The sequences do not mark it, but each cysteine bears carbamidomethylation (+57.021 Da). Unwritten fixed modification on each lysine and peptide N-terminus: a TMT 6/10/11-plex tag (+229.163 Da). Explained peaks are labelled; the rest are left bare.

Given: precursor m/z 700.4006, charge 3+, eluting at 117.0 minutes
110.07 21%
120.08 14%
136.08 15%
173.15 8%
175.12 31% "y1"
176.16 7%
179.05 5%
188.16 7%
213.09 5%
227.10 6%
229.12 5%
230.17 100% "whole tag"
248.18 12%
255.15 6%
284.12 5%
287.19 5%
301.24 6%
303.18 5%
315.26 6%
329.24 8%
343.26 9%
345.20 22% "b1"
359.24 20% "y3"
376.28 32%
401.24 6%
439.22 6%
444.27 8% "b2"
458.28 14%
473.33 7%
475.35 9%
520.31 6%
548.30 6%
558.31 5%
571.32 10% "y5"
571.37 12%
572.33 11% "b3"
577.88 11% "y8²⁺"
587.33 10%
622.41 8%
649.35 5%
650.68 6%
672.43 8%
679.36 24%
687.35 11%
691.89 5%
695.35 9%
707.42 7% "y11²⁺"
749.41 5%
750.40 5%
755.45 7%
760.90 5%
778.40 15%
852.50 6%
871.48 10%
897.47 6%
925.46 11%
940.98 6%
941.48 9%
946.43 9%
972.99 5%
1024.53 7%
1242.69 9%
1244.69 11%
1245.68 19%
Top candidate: DVQNGSDLIKPDAIR
Certainty: 0.99
Could also be: none in contention
Molecular formula: C85[13C]8H157N23[15N]2O29
Error: +0.6 ppm
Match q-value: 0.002
Protein match: Coatomer subunit gamma (SEC21, P32074)
Protein positions: 109-123
Neutral mass: 2098.180 Da
Residues whose order the peaks leave open: G5-D7, L8-K10, P11-D12, A13-I14

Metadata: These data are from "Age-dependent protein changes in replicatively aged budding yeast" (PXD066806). The sample was sourced from Saccharomyces cerevisiae. The study asks which nuclear proteins change in abundance in the earliest stages of replicative aging in budding yeast. Nuclei from young daughter cells (about 0-2 generations) and moderately aged mother cells (about 6-7 generations) from mini-chemostat aging devices were compared by TMT proteomics, with 5 biological replicates per group multiplexed together. Sample details: strain: BY4743 (diploid); material: isolated nuclei. Digested with trypsin. Source instrument: Q Exactive.